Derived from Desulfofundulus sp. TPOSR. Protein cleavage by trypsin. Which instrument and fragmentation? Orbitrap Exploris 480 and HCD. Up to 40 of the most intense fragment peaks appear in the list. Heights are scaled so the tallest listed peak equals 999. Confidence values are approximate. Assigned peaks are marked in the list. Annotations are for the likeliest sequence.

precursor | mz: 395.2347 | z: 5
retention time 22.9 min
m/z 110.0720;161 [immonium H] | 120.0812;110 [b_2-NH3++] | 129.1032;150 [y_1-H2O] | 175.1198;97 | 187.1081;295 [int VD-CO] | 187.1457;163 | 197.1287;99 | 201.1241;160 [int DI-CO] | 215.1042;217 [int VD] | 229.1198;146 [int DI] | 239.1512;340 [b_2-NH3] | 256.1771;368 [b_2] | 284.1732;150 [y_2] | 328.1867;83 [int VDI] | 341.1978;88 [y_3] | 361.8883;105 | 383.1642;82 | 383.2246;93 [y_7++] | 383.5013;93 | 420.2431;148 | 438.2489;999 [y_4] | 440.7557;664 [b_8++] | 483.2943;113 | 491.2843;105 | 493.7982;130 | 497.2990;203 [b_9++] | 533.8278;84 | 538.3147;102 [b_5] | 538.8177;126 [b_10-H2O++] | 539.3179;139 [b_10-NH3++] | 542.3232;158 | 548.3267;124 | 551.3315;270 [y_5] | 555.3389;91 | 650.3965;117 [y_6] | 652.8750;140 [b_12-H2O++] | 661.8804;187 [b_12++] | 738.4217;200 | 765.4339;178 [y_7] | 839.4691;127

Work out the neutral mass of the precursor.
1971.137 Da. Working: subtract the proton mass 1.00728 from the m/z, then multiply by 5.

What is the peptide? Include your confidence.
VRPGQKVDITLDVLPGHK, probability 99%

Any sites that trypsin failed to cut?
1 left uncut: after K6.